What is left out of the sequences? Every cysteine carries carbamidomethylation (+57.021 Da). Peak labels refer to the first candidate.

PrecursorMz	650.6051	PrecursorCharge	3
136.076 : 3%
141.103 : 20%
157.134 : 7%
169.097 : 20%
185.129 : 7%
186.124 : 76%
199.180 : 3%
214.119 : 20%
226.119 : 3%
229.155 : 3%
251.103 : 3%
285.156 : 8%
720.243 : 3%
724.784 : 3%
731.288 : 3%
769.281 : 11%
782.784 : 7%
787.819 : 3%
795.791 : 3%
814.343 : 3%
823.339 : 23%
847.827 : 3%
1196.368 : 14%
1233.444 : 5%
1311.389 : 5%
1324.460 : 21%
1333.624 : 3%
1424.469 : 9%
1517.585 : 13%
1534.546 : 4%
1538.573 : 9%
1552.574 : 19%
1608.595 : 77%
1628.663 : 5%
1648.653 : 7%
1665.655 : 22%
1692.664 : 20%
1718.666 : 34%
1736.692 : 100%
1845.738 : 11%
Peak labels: nothing assigned
Top candidate: no peptide assigned
Measured neutral mass: 1948.793 Da

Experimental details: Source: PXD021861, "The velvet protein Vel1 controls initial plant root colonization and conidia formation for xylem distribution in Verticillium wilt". This sample is of Verticillium dahliae JR2 origin. Sample conditions: strain: JR2; material: mycelium; medium: potato dextrose medium; time: 72 h growth; extract: GFP-Trap affinity pull-down. Proteolytic enzyme: trypsin. Analysis was carried out on Q Exactive HF. Fragments with a clear isotope pattern were recalculated as singly charged ions.